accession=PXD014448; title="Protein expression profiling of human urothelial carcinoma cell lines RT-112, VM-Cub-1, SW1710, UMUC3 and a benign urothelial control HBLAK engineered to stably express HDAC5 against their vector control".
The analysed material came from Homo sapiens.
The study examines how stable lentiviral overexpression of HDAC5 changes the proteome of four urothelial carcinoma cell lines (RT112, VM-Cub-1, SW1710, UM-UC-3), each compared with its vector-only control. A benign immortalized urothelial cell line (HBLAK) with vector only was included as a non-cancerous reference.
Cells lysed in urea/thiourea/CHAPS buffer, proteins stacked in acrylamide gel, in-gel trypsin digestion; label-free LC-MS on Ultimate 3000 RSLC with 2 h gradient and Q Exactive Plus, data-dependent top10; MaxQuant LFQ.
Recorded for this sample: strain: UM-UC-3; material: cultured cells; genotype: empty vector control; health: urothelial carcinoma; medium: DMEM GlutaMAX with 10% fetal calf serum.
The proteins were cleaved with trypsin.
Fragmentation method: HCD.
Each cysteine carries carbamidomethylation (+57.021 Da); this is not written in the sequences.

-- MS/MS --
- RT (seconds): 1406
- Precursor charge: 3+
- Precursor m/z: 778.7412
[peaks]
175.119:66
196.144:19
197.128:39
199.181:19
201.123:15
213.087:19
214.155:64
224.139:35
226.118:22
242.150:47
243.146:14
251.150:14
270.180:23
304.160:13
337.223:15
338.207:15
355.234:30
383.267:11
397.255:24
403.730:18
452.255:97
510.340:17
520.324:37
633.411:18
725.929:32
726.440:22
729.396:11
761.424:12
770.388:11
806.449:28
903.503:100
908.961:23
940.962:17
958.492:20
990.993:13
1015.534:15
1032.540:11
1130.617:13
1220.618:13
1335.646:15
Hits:
1. QLIVGVNKM[+15.9949]DSTEPPYSQK[+28.0313]R | very low
Peak labels: 175.119 -> y1, 806.449 -> y6, 403.730 -> y6 2+, 903.503 -> y7, 452.255 -> y7 2+, 1032.540 -> y8, 1220.618 -> y10, 1335.646 -> y11, 940.962 -> y16 2+, 242.150 -> b2, 355.234 -> b3, 908.961 -> y16-CH4SO 2+, 224.139 -> b2-H2O, 337.223 -> b3-H2O, 338.207 -> b3-NH3, 214.155 -> a2, 243.146 -> int. NK, 270.180 -> int. IVG, 383.267 -> int. LIVG, 729.396 -> int. PPYSQK[+28.0313]